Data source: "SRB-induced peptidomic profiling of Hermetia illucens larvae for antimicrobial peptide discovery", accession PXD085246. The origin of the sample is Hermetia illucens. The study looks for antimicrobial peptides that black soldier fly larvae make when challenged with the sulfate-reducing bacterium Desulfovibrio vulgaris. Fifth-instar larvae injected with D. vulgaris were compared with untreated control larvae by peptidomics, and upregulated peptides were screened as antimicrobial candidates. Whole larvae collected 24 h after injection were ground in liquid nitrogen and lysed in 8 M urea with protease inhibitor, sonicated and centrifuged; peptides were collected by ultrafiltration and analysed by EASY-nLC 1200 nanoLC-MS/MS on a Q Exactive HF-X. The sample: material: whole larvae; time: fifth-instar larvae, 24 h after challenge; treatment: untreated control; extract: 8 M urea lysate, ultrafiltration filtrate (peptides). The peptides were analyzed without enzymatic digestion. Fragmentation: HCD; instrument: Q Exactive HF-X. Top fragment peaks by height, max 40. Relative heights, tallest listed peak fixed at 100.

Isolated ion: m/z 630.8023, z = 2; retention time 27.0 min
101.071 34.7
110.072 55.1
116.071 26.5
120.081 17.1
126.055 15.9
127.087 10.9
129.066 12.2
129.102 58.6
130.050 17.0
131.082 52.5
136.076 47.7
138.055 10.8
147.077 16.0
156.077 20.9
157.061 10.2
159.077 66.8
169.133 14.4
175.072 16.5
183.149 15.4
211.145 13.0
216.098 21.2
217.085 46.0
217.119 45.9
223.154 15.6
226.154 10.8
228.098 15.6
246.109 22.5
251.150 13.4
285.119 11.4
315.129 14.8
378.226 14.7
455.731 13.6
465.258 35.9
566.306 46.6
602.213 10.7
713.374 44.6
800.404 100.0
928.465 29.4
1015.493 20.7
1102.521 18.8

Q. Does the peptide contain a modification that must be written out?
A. Reportable modification: yes; amidation on the C-terminus.

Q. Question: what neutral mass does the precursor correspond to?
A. Mass (neutral) 1259.590 Da, computed as (m/z − 1.00728) × 2.

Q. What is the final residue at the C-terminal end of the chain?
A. R = arginine.

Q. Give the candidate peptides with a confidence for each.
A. SASSQSFTSGFR-(-0.98) [very strong]

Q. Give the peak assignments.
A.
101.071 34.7 [immonium Q]
110.072 55.1 [none]
116.071 26.5 [none]
120.081 17.1 [immonium F]
126.055 15.9 [none]
127.087 10.9 [none]
129.066 12.2 [none]
129.102 58.6 [none]
130.050 17.0 [none]
131.082 52.5 [a2]
136.076 47.7 [none]
138.055 10.8 [none]
147.077 16.0 [int. SS-28]
156.077 20.9 [none]
157.061 10.2 [int. SS-18]
159.077 66.8 [b2]
169.133 14.4 [none]
175.072 16.5 [int. SS]
183.149 15.4 [none]
211.145 13.0 [none]
216.098 21.2 [int. SQ]
217.085 46.0 [none]
217.119 45.9 [none]
223.154 15.6 [none]
226.154 10.8 [none]
228.098 15.6 [b3-18]
246.109 22.5 [b3]
251.150 13.4 [none]
285.119 11.4 [none]
315.129 14.8 [b4-18]
378.226 14.7 [y3]
455.731 13.6 [y8-18^2]
465.258 35.9 [y4]
566.306 46.6 [y5]
602.213 10.7 [none]
713.374 44.6 [y6]
800.404 100.0 [y7]
928.465 29.4 [y8]
1015.493 20.7 [y9]
1102.521 18.8 [y10]